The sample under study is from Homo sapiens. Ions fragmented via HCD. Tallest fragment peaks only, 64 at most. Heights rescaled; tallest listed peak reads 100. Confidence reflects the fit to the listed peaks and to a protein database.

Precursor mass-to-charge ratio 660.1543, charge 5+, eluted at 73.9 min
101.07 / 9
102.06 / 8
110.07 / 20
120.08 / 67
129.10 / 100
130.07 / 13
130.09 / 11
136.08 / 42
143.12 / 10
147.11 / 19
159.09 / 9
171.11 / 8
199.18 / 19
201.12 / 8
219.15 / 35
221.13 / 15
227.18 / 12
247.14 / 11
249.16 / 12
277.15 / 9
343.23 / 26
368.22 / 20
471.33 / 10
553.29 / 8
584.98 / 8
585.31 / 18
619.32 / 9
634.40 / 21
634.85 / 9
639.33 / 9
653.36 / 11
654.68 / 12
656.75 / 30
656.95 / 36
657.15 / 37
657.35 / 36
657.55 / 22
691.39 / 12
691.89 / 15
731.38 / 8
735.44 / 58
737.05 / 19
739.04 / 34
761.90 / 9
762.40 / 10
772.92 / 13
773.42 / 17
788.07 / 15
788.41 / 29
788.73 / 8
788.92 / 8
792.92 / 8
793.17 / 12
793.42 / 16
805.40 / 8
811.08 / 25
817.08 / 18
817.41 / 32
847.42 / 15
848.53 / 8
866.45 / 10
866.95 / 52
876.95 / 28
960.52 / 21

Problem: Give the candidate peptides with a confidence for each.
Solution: KTFNQVEIKPEMIGHYLGEFSITYKPVK, 0.99

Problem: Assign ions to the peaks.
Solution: 129.10 [y1-H2O]; 120.08 [imm(F)]; 735.44 [y6]; 136.08 [imm(Y)]; 657.15 [parent-NH3 5+ 2nd isotope]; 656.95 [parent-NH3 5+ isotope]; 657.35 [parent-NH3 5+ 3rd isotope]; 739.04 [b19 3+]; 817.41 [b21 3+ isotope]; 656.75 [parent-NH3 5+]; 788.41 [b20 3+ isotope]; 876.95 [b15 2+]; 343.23 [y3]; 634.40 [y5]; 960.52 [b8]; 110.07 [imm(H)]; 368.22 [y6 2+]; 147.11 [y1]; 737.05 [y19 3+]; 817.08 [b21 3+]; 773.42 [y13 2+ isotope]; 788.07 [b20 3+]; 691.89 [y12 2+ isotope]; 847.42 [b7]; 772.92 [y13 2+]; 249.16 [int. YL-CO]; 691.39 [y12 2+]; 130.09 [y1-NH3]; 471.33 [y4]; 143.12 [int. IG-CO]; 639.33 [b16 3+]; 634.85 [y11 2+]; 101.07 [imm(Q)]; 619.32 [b5]; 277.15 [int. YL]; 848.53 [y7]; 584.98 [b15 3+]; 201.12 [int. SI]; 102.06 [imm(E)]; 171.11 [int. IG]

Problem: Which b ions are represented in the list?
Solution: b5, b7, b8, b15, b16, b19, b20 and b21.

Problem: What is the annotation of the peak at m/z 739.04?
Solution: The m/z 739.04 peak is b19 3+, meaning the first 19 residues (KTFNQVEIKPEMIGHYLGE), charge 3+.